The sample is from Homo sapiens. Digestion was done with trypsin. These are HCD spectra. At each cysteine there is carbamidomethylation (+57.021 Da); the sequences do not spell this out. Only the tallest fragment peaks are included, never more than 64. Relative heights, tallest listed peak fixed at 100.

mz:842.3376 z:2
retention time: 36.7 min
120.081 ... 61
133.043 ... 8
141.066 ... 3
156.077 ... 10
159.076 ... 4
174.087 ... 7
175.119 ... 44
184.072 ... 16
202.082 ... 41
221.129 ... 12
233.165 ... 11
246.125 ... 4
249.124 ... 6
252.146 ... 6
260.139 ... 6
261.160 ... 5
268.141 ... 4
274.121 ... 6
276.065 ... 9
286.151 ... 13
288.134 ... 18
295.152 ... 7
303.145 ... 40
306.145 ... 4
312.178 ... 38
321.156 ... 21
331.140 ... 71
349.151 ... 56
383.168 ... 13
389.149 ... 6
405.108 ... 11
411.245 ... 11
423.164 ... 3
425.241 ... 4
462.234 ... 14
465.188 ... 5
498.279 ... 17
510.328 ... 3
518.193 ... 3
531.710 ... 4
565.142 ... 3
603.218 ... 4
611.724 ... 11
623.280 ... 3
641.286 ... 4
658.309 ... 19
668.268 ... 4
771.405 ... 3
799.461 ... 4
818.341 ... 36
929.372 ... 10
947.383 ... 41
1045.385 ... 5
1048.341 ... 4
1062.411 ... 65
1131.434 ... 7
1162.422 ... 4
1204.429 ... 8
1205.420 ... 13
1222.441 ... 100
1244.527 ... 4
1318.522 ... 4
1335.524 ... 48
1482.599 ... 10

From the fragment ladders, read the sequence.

For precursor m/z 842.3376 and charge 2+: neutral mass 1682.661 Da.

For the y series, read from the C-terminus and start from water plus a proton (19.018):
y1 175.119: +156.101 = R
y2 312.178: +137.059 = H
y3 411.245: +99.067 = V
y4 498.279: +87.034 = S
y5 658.309: +160.030 = C(+57.02)
y6 818.341: +160.032 = C(+57.02)
y7 947.383: +129.042 = E
y8 1062.411: +115.028 = D
y9 1222.441: +160.030 = C(+57.02)
y10 1335.524: +113.083 = L/I
y11 1482.599: +147.075 = F
Step from the final y ion to the whole peptide (MH+): 201.07 = a gap that may be N + S (this step gives no order)

b-ion ladder, read starting at the N-terminus, from a single proton (1.007):
b2 202.082: +201.075 = a gap that may be N + S (this step gives no order)
b3 349.151: +147.069 = F
b4 462.234: +113.083 = L/I

So far the sequence reads [gap 201.075]FLCDECCSVHR, with masses in place of the unread parts. I and L are not distinguished.

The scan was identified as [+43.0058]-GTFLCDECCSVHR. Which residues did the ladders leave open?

The gap of 201.075 is [+43.0058]-GT, calculated 201.075.
Whole peptide: calculated 1682.660 Da, measured 1682.661.

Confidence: very high
Ion assignments:
| m/z | ion |
|---|---|
| 120.081 | immonium F |
| 133.043 | immonium C(cam) |
| 174.087 | a2 |
| 175.119 | y1 |
| 184.072 | b2-H2O |
| 202.082 | b2 |
| 221.129 | internal TF-CO |
| 233.165 | internal FL-CO |
| 246.125 | internal LC-CO |
| 249.124 | internal TF |
| 261.160 | internal FL |
| 274.121 | internal LC |
| 276.065 | internal CD |
| 295.152 | y2-NH3 |
| 312.178 | y2 |
| 321.156 | a3 |
| 331.140 | b3-H2O |
| 349.151 | b3 |
| 389.149 | internal LCD |
| 405.108 | internal CDE |
| 411.245 | y3 |
| 462.234 | b4 |
| 465.188 | y7-H2O++ |
| 498.279 | y4 |
| 518.193 | internal LCDE |
| 531.710 | y8++ |
| 565.142 | internal CDEC |
| 611.724 | y9++ |
| 641.286 | y5-NH3 |
| 658.309 | y5 |
| 668.268 | y10++ |
| 818.341 | y6 |
| 929.372 | y7-H2O |
| 947.383 | y7 |
| 1045.385 | y8-NH3 |
| 1062.411 | y8 |
| 1204.429 | y9-H2O |
| 1205.420 | y9-NH3 |
| 1222.441 | y9 |
| 1335.524 | y10 |
| 1482.599 | y11 |